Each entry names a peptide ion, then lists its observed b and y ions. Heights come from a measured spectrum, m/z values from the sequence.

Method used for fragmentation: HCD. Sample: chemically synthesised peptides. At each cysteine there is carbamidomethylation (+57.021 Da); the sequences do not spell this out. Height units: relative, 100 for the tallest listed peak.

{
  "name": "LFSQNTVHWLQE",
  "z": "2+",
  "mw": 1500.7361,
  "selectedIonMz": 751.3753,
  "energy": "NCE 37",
  "productMz": [148.0604, 261.1598, 276.1190, 712.3413, 927.4683, 1113.5476, 1241.5909],
  "RelativeIntensity": [24, 100, 43, 57, 31, 16, 17],
  "label": ["y1", "b2", "y2", "y5", "b8", "b9", "y10"]
}

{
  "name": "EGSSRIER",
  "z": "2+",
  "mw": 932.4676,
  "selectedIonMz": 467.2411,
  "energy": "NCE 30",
  "productMz": [175.1190, 187.0713, 304.1616, 330.6930, 374.2090, 402.7198, 417.2456, 517.2365, 630.3206, 759.3632],
  "RelativeIntensity": [87, 5, 22, 7, 5, 100, 19, 5, 8, 35],
  "label": ["y1", "b2", "y2", "y5^2", "y6^2", "y7^2", "y3", "b5", "b6", "b7"]
}

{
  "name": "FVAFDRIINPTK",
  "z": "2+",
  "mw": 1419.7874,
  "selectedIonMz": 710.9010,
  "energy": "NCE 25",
  "productMz": [147.1128, 247.1441, 248.1605, 318.1812, 345.2133, 421.2664, 459.2562, 481.7766, 538.7980, 552.3140, 572.3402, 580.2766, 587.3244, 587.8326, 637.3668, 637.8482, 685.4243, 736.3777, 841.5254, 849.4617, 956.5524, 962.5458, 1076.5887, 1103.6207, 1174.6578, 1273.7263, 1274.6892],
  "RelativeIntensity": [25, 34, 6, 15, 96, 4, 38, 1, 11, 7, 6, 10, 5, 34, 14, 10, 3, 7, 18, 9, 6, 42, 100, 9, 29, 1, 21],
  "label": ["y1", "b2", "y2", "b3", "y3", "y7^2", "y4", "b8^2", "b9^2", "y9^2", "y5", "b5", "b10^2", "y10^2", "y11^2", "b11^2", "y6", "b6", "y7", "b7", "y8", "b8", "b9", "y9", "y10", "y11", "b11"]
}

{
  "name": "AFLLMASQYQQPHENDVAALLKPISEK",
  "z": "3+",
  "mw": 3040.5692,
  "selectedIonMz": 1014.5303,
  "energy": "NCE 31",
  "productMz": [147.1128, 219.1128, 276.1554, 332.1969, 363.1874, 445.2809, 464.2973, 476.2715, 499.8159, 573.3243, 576.3214, 584.8687, 642.3821, 647.3585, 701.4192, 734.3906, 763.9249, 814.5033, 832.4543, 862.4492, 880.9807, 927.5873, 945.0100, 998.6245, 1009.0393, 1025.5125, 1069.6616, 1090.5709, 1154.6002, 1168.7300, 1198.1162, 1233.6348, 1235.1334, 1281.6296, 1283.7570, 1299.1550, 1355.6970, 1397.7998, 1526.8424, 1663.9014, 1760.9541],
  "RelativeIntensity": [2, 71, 2, 100, 12, 27, 1, 2, 1, 76, 9, 1, 1, 6, 15, 2, 1, 7, 5, 1, 19, 5, 2, 4, 3, 1, 5, 9, 4, 4, 15, 19, 3, 1, 1, 15, 6, 2, 3, 1, 9],
  "label": ["y1", "b2", "y2", "b3", "y3", "b4", "y8^2", "y4", "y9^2", "y5", "b5", "y11^2", "y12^2", "b6", "y6", "b7", "y14^2", "y7", "y15^2", "b8", "y16^2", "y8", "y17^2", "y9", "y18^2", "b9", "y10", "y19^2", "y20^2", "y11", "y21^2", "y22^2", "b22^2", "b11", "y12", "y23^2", "y24^2", "y13", "y14", "y15", "y16"]
}

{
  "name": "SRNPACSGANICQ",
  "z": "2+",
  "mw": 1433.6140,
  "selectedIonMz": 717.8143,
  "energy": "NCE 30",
  "productMz": [147.0764, 244.1404, 307.1071, 358.1833, 420.1911, 451.2009, 455.2361, 508.2224, 526.2732, 534.2341, 564.7643, 644.7797, 686.3039, 749.3246, 773.3359, 830.3574, 901.3945, 909.3553, 1015.4374, 1077.4452, 1128.5215, 1288.5521],
  "RelativeIntensity": [34, 8, 100, 18, 6, 8, 3, 25, 24, 4, 33, 5, 20, 3, 11, 10, 27, 3, 58, 5, 57, 14],
  "label": ["y1", "b2", "y2", "b3", "y3", "b9^2", "b4", "b10^2", "b5", "y4", "b11^2", "b12^2", "b6", "y7", "b7", "b8", "b9", "y8", "b10", "y10", "b11", "b12"]
}

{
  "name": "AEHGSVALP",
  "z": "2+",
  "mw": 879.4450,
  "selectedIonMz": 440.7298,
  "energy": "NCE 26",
  "productMz": [116.0706, 229.1547, 581.2678, 652.3049, 765.3890],
  "RelativeIntensity": [100, 5, 10, 82, 52],
  "label": ["y1", "y2", "b6", "b7", "b8"]
}

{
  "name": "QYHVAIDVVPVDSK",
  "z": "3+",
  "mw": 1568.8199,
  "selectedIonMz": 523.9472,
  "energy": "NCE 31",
  "productMz": [147.1128, 234.1448, 273.1501, 300.1505, 349.1718, 414.2060, 429.1881, 448.2402, 528.2565, 545.2930, 599.2936, 644.3614, 712.3644, 712.3777, 827.4046, 926.4730],
  "RelativeIntensity": [9, 15, 19, 2, 17, 15, 9, 4, 7, 100, 8, 12, 3, 3, 34, 36],
  "label": ["y1", "y2", "y5^2", "b5^2", "y3", "b7^2", "b3", "y4", "b4", "y5", "b5", "y6", "b13^2", "b6", "b7", "b8"]
}